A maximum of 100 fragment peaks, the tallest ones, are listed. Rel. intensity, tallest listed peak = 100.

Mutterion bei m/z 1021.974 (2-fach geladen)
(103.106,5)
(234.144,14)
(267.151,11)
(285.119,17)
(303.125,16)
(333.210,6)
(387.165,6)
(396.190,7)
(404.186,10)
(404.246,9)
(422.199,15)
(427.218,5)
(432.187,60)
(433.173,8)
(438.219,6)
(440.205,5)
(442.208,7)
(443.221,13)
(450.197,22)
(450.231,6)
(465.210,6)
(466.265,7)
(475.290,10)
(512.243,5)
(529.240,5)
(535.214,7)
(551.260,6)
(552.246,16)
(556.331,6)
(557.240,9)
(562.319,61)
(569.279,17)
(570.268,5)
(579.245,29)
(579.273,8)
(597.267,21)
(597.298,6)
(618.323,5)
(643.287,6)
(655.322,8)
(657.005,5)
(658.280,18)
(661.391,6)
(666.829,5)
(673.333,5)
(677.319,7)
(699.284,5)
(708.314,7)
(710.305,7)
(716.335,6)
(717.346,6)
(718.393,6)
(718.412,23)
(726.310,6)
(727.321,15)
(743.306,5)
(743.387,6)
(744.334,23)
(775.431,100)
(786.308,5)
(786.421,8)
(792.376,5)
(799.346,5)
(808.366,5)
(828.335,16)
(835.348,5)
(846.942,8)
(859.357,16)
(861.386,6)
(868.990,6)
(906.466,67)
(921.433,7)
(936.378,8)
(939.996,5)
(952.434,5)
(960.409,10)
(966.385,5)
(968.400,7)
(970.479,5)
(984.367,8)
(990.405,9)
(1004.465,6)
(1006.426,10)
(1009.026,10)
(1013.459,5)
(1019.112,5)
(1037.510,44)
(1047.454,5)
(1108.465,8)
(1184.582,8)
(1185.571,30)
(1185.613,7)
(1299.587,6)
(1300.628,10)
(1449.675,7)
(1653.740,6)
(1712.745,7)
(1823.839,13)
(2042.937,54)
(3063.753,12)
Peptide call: NSTFFFDFMMGGVSAAVSK
Probability: 99%
PTMs: none | Explained intensity: 54% | Measured neutral mass: 2041.933 Da
Matched peaks:
- y2, 234.144
- b3-H2O, 285.119
- b3, 303.125
- y3, 333.210
- internal TFF, 396.190
- y4, 404.246
- b4-H2O, 432.187
- b4-NH3, 433.173
- b4, 450.197
- y5, 475.290
- internal FFFD, 557.240
- y6, 562.319
- b5, 597.267
- y7, 661.391
- a6, 716.335
- y8, 718.412
- b6-NH3, 727.321
- b6, 744.334
- y9, 775.431
- b7, 859.357
- y10, 906.466
- y17^2+, 921.433
- b8, 1006.426
- p-NH3^2+, 1013.459
- y11, 1037.510
- y12, 1184.582
- y13, 1299.587
- y17-H2O, 1823.839
- p, 2042.937

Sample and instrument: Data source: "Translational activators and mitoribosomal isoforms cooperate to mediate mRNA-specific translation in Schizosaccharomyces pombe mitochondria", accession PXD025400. This sample is of Schizosaccharomyces pombe 927 origin. Experimental condition: material: mitochondria; extract: anti-cMyc immunoprecipitate. Protease for the digest: trypsin. Spectra were acquired on timsTOF Pro.